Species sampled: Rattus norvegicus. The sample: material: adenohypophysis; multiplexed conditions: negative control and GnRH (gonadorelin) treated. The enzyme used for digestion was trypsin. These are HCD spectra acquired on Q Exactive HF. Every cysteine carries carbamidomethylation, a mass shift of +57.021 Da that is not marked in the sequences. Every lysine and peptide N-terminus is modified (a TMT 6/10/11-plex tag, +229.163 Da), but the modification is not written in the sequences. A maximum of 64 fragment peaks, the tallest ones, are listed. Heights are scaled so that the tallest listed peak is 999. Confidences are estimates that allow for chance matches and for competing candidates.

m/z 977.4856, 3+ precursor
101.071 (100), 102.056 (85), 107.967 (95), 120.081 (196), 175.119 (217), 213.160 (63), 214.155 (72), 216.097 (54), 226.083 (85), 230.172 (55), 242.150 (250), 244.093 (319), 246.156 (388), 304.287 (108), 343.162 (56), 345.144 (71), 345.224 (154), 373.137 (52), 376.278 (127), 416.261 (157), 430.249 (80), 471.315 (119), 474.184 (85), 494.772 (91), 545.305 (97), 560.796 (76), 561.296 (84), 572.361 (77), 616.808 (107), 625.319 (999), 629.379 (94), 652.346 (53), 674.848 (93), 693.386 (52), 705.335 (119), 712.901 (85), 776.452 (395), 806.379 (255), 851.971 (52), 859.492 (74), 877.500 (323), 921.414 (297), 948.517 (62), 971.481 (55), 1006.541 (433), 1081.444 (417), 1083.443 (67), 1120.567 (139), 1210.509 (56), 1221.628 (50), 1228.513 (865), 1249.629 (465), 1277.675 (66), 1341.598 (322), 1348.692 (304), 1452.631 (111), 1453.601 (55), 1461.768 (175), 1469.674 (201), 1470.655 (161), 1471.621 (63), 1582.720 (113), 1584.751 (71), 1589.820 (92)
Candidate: LQTGFTENEVLQIFCDTCEAVAR (prob. 99%)
Modified residues: only the fixed ones
Calculated monoisotopic mass: 2929.4153 Da
Matched intensity: 75%
Cleavages seen: 21 of 22
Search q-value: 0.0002
Protein's organism: Rattus norvegicus
Measured neutral mass: 2929.435 Da
Order taken from the database: L1-Q2
What each peak is:
175.119  y1
246.156  y2
345.224  y3
416.261  y4
545.305  y5
705.335  y6
806.379  y7
921.414  y8
1081.444  y9
1228.513  y10
1341.598  y11
1469.674  y12
1582.720  y13
471.315  b2
572.361  b3
629.379  b4
776.452  b5
877.500  b6
1006.541  b7
1120.567  b8
1249.629  b9
1348.692  b10
1461.768  b11
1589.820  b12
1210.509  y10-H2O
1452.631  y12-NH3
859.492  b6-H2O
1221.628  a9
971.481  parent-H2O+++
213.160  int. VL
214.155  int. LQ-CO
216.097  int. EN-CO
226.083  int. EN-H2O
242.150  int. LQ
244.093  int. EN
343.162  int. NEV
373.137  int. ENE
474.184  int. TENE
101.071  imm. Q
102.056  imm. E
120.081  imm. F
230.172  cleaved tag